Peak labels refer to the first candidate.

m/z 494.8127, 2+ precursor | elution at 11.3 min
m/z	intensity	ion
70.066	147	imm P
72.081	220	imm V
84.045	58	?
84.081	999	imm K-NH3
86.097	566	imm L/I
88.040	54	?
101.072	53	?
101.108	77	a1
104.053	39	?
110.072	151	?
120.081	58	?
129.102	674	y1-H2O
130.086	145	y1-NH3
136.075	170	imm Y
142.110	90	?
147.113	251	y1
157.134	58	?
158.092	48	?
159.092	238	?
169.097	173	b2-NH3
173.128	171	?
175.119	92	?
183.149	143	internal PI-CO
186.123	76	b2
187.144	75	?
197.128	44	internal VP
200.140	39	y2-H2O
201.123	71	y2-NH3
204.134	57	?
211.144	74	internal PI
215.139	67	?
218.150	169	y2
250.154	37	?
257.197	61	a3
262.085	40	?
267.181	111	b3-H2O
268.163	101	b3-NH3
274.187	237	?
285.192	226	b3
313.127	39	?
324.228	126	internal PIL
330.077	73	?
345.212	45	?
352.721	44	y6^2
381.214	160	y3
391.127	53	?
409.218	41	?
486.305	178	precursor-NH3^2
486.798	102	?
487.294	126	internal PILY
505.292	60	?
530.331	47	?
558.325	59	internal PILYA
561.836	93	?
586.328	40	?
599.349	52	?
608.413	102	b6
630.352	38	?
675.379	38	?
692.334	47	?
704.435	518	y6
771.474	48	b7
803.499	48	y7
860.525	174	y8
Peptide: KGVPILYAK, 99%
Modifications: none; Chemical formula: C48H81N11O11; Precursor mass error: -0.9 ppm; Cleavages seen: 6 of 8; Observed mass: 987.611 Da; Stretches of unproven order: P4-L6

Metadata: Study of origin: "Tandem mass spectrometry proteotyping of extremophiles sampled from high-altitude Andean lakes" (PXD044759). Environmental isolates cultivated from high-altitude Andean lakes were identified by tandem mass spectrometry proteotyping and compared with 16S rRNA gene sequencing. This dataset holds the shotgun proteome of isolate SS13, a potential new genus related to Chromatiaceae/Alteromonadaceae, searched against a Rheinheimera pan-proteome and its own genome-derived database. Sample conditions: organism: unclassified Chromatiaceae bacterium; strain: isolate SS13; material: cells. Cleavage enzyme: trypsin. Measured on Q Exactive HF.